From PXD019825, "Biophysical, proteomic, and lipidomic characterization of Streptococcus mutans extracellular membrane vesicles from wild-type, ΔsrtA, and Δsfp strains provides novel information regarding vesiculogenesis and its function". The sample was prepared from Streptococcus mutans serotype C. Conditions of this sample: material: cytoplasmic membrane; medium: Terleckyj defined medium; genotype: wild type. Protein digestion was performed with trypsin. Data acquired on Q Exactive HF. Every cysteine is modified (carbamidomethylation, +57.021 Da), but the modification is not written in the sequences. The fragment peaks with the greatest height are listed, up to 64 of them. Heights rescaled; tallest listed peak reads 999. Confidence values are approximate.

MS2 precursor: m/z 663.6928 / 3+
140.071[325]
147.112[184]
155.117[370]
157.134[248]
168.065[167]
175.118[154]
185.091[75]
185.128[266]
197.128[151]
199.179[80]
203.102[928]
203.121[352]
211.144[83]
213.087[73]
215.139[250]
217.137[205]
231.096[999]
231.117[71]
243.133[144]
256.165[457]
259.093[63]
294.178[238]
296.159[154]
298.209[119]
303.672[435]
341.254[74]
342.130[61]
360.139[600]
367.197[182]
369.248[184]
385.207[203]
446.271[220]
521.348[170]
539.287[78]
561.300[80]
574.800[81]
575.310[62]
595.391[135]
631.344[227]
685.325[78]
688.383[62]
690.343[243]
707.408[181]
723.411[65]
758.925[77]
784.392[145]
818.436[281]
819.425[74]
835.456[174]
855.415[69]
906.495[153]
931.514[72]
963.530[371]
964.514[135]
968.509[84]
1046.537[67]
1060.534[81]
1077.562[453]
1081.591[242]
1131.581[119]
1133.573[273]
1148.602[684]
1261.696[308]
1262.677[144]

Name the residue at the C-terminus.
It is lysine (K).

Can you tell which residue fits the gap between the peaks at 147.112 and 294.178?
The difference is 147.066, which corresponds to phenylalanine (F), residue mass 147.068.

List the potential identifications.
TEEIAALLANGAQADKVFK (confidence 0.99)

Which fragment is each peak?
147.11 → y1
157.13 → internal IA-CO
185.13 → internal IA
197.13 → y3^2+
203.10 → a2
213.09 → b2-H2O
215.14 → internal EI-CO
231.10 → b2
243.13 → internal EI
256.17 → internal IAA
259.09 → internal EE
294.18 → y2
298.21 → internal ALL
342.13 → b3-H2O
360.14 → b3
369.25 → internal IAAL
385.21 → internal EIAA
521.35 → y4
539.29 → y10^2+
574.80 → y11^2+
631.34 → y12^2+
707.41 → y6
723.41 → y14^2+
758.93 → y15^2+
818.44 → y7-NH3
835.46 → y7
906.50 → y8
963.53 → y9
1060.53 → y10-NH3
1077.56 → y10
1131.58 → y11-NH3
1148.60 → y11
1261.70 → y12
Likely interfering peptide: VMVAAHMDEVGFMVSDIKEDGTLR [z=4] - y1 175.12, b2 231.12, y4 446.27, y5 561.30, y6 690.34, y8 931.51, y10 1133.57